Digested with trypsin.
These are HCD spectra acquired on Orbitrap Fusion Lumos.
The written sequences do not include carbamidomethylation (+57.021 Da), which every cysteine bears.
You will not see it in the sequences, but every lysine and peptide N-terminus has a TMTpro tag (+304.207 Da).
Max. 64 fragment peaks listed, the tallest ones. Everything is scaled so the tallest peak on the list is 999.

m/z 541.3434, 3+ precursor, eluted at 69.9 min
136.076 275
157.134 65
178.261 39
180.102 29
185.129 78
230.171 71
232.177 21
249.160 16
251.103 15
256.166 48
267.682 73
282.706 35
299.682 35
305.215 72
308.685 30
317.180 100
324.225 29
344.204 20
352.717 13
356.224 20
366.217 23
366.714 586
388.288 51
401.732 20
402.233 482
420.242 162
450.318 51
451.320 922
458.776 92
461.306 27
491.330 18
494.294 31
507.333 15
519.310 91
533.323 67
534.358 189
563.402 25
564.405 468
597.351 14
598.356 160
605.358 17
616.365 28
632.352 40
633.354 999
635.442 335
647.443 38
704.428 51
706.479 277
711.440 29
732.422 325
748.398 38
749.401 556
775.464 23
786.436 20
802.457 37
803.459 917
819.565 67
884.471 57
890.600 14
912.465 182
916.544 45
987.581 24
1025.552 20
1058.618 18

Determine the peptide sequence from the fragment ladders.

The precursor's neutral mass is 1621.008 Da, given m/z 541.3434 and charge 3+.

y series from the C-terminal end, starting value H2O + H+ (19.018):
y1 451.320: +432.302 = K(+304.21)
y2 564.405: +113.085 = L/I
y3 635.442: +71.037 = A
y4 706.479: +71.037 = A
y5 819.565: +113.086 = L/I
y6 890.600: +71.035 = A
Mass difference, last y ion to MH+: 731.42 = a gap that this step does not resolve

Starting from a proton (1.007), the b series reads from the N-terminus:
b1 420.242: +419.235 = D with the terminal +304.21
b2 519.310: +99.068 = V
b3 633.354: +114.044 = N
b4 732.422: +99.068 = V
b5 803.459: +71.037 = A
b6 916.544: +113.085 = L/I
b7 987.581: +71.037 = A
b8 1058.618: +71.037 = A
Between the last b ion and the whole peptide (MH+ - H2O): 545.39 = perhaps K(+304.21) + L/I (order unknown)

We match the spectrum to DVNVAIAAIK, calculated mass 1621.006 Da. These steps cannot tell L from I.

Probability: 99%
Assigned peaks:
157.134 internal AI-CO
185.129 internal AI
256.166 internal AIA
282.706 y2²⁺
305.215 cleaved tag
420.242 b1
451.320 y1
519.310 b2
564.405 y2
605.358 a3
633.354 b3
635.442 y3
704.428 a4
706.479 y4
732.422 b4
775.464 a5
786.436 b5-NH3
803.459 b5
819.565 y5
890.600 y6
916.544 b6
987.581 b7
1058.618 b8